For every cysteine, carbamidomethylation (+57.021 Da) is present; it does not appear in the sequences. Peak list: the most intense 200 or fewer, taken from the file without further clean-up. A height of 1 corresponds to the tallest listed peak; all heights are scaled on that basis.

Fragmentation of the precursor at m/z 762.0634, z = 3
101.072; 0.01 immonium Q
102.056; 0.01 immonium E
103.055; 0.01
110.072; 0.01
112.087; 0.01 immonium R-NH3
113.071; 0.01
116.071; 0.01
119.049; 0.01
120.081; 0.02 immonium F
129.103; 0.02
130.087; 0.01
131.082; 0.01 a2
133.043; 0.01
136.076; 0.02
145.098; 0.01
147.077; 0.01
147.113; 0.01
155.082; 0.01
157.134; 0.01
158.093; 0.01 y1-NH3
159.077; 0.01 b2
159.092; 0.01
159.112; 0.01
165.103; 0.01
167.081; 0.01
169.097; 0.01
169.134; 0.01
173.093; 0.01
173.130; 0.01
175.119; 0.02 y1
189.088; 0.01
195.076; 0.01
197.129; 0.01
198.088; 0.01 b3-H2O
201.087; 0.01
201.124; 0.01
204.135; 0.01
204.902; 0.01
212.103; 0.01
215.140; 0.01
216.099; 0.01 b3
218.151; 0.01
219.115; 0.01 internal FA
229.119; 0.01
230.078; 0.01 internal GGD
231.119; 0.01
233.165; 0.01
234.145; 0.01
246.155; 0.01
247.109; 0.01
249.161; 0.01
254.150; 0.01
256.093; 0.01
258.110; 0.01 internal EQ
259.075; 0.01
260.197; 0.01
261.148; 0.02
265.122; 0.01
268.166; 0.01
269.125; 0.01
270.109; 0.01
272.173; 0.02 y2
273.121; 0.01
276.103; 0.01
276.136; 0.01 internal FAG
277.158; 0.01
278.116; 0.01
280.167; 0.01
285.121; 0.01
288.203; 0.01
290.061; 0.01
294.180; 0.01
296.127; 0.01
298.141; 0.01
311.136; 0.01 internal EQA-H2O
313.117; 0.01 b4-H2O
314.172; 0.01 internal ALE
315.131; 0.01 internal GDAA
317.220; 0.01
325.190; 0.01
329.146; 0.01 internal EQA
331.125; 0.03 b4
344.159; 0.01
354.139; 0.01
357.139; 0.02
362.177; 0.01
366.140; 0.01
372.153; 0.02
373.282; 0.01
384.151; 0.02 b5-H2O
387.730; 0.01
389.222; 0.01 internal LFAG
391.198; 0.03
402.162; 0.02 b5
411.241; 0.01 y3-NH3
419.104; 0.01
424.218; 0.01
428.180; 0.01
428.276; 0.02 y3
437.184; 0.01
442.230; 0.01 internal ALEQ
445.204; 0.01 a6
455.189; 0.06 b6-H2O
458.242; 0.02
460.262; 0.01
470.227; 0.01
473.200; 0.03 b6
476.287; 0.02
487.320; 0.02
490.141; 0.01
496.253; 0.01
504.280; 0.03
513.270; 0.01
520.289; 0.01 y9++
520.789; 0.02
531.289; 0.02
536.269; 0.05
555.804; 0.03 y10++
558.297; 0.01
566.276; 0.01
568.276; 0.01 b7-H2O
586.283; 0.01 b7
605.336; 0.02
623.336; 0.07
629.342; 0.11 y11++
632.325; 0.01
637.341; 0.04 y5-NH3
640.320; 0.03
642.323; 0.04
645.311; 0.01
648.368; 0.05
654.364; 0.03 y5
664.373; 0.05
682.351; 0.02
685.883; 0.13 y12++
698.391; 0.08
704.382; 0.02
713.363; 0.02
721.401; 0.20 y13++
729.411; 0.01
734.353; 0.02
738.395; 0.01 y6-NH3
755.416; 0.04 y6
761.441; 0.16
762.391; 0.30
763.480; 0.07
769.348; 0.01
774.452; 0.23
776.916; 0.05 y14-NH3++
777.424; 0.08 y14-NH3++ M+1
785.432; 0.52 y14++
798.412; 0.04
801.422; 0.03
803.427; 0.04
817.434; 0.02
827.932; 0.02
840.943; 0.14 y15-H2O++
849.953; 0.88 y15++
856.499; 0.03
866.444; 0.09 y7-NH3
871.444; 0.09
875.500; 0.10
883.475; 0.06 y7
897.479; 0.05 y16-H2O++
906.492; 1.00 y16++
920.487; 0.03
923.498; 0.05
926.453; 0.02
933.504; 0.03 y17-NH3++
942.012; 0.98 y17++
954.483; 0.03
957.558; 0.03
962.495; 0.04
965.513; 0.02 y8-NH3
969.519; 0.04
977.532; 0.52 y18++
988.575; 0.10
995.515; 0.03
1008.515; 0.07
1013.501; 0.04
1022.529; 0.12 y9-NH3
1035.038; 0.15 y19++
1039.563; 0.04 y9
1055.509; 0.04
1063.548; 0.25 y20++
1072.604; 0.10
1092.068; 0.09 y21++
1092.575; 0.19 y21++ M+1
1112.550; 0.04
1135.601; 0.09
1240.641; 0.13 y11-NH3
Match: TGGDAALEQALFAGVQTPERPR
Confidence: 99%
Lower-ranked matches: none found
Modified residues: none
Molecular formula: C98H158N30O33
Precursor mass error: +3.3 ppm
Matched intensity: 68%
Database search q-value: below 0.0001
Protein: Uncharacterized protein (BN1205_003760, A0A125YVV7)
Protein's organism: Toxoplasma gondii
Observed mass: 2283.168 Da

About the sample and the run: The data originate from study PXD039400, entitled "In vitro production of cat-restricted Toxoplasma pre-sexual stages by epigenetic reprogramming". Species listed for the study: Homo sapiens and Toxoplasma gondii RH. Conditions of this sample: strain: RH AP2XII-1 mAID / AP2XI-2 mAID; material: infected human foreskin fibroblast cells; genotype: AP2XII-1 and AP2XI-2 conditional double knockdown (auxin-inducible degron); treatment: indole-3-acetic acid (AP2 depletion); time: 48 h; medium: DMEM with 10% fetal bovine serum. The protein sample was treated with trypsin for digestion. Tandem mass spectra were obtained on Q Exactive HF.